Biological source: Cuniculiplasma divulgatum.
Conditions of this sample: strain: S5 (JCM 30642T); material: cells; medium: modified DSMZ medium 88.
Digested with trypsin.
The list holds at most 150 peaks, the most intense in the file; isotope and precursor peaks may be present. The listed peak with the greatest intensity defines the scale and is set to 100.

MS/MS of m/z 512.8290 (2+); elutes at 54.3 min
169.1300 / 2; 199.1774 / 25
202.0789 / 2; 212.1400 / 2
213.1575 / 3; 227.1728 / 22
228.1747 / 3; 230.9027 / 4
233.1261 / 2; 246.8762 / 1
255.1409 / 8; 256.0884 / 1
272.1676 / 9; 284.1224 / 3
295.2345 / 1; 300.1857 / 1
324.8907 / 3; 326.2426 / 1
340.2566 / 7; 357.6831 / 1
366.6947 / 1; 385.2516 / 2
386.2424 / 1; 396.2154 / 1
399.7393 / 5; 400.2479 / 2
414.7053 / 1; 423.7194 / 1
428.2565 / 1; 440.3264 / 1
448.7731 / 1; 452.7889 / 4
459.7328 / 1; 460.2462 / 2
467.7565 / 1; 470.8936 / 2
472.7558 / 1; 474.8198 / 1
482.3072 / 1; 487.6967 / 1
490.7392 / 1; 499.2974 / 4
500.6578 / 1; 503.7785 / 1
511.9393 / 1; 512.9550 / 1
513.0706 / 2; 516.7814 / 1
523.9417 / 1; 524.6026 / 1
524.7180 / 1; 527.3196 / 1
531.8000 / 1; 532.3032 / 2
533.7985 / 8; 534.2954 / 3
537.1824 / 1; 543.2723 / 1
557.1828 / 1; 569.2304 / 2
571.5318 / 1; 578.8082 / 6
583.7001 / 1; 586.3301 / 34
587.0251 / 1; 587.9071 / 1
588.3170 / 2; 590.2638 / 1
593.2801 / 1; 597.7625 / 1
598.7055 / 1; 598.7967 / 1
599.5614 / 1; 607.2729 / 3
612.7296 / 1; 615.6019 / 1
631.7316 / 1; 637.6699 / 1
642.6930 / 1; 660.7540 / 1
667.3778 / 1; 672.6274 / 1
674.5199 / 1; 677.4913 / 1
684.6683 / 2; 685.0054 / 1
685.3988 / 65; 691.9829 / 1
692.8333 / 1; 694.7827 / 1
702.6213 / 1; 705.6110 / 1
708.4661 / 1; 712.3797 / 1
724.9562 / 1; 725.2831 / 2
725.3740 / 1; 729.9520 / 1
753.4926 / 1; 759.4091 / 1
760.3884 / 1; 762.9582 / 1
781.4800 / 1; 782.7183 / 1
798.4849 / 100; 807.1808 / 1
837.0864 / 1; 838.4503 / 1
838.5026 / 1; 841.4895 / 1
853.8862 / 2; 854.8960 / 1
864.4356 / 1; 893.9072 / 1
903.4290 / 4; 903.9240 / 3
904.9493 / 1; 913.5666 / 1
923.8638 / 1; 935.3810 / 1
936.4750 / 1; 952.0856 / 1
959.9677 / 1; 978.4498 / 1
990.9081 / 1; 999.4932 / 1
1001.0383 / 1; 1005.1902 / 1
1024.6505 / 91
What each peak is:
mz,ion
272.1676,y2 +PR
385.2516,y3 +I
499.2974,y4 +N
586.3301,y5 +S
685.3988,y6 +V
798.4849,y7 +I
399.7393,y7++
227.1728,b2 +IL
340.2566,b3 +I
753.4926,b7
255.1409,y2-NH3
667.3778,y6-H2O
199.1774,a2
1024.6505,p
202.0789,SN internal
213.1575,IV internal
326.2426,LIV internal
228.1747,b2 13C
Peptide candidates:
1. ILIVSNIPR, 99%
Modifications: none; Molecular formula: C47H85N13O12; Monoisotopic mass: 1023.6441 Da; Matched intensity: 73%; Bonds covered: 6 of 8; Organism: Cuniculiplasma divulgatum; Neutral mass: 1023.643 Da